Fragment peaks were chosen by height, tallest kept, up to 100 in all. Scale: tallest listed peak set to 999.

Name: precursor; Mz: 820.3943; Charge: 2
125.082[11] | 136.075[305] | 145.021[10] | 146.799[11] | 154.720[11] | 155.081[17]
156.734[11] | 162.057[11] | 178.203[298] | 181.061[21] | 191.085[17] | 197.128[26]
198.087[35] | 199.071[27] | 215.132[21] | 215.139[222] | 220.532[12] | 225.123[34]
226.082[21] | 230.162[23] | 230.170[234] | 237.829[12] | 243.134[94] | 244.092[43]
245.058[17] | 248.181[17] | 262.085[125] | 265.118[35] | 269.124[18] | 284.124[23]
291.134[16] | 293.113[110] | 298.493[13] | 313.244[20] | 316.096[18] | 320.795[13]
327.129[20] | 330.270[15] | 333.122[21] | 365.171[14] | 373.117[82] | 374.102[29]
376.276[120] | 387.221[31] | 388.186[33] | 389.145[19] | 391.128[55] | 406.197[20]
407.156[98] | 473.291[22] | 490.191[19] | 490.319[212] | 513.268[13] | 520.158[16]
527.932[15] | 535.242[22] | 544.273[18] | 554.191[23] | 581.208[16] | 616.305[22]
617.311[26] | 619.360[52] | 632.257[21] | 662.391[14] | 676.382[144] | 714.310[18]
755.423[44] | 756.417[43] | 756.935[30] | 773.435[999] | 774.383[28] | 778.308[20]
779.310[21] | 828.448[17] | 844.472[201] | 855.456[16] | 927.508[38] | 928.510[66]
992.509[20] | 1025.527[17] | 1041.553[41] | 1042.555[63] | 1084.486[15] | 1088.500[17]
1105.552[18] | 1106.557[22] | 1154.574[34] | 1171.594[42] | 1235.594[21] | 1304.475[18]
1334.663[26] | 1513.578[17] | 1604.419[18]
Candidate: EIYENM[Oxidation]APGENK[TMT6plex] [99%]
Modifications: oxidation on M6 and a TMT 6/10/11-plex tag on K12
Chemical formula: C67[13C]4H111N16[15N]O25S
Matched intensity: 71%
Bond coverage: 9 of 11
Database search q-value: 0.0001
Order not shown by the fragments: E1-I2, N5-M6
Labelled peaks:
* 136.075 = Y immonium
* 155.081 = internal PG
* 215.139 = a2
* 225.123 = b2-H2O
* 226.082 = internal EN-H2O
* 230.170 = cleaved tag
* 243.134 = b2
* 244.092 = internal EN
* 262.085 = internal NM[Oxidation]
* 265.118 = internal YE-CO
* 284.124 = internal PGE
* 293.113 = internal YE
* 333.122 = internal NM[Oxidation]A
* 373.117 = internal ENM[Oxidation]-H2O
* 376.276 = y1
* 388.186 = b3-H2O
* 389.145 = internal YEN-H2O
* 391.128 = internal ENM[Oxidation]
* 406.197 = b3
* 407.156 = internal YEN
* 473.291 = y2-NH3
* 490.319 = y2
* 535.242 = b4
* 544.273 = y8-H2O++
* 554.191 = internal YENM[Oxidation]
* 619.360 = y3
* 632.257 = b5-NH3
* 676.382 = y4
* 755.423 = y5-H2O
* 773.435 = y5
* 778.308 = b6-H2O
* 844.472 = y6
* 927.508 = y7-CH4SO
* 1041.553 = y8-CH4SO
* 1105.552 = y8
* 1106.557 = y8 13C

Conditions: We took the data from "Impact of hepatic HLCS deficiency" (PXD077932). Material from Mus musculus was analysed. Recorded for this sample: run type: fraction series; material: liver; genotype: Hlcs floxed; time: 24 h fasted; tmt mix: eGFP-injected control and iCre-injected Hlcs liver knockout; fraction: 17. Proteolysis was carried out with trypsin. Tandem mass spectra were obtained on Orbitrap Fusion Lumos by means of HCD fragmentation.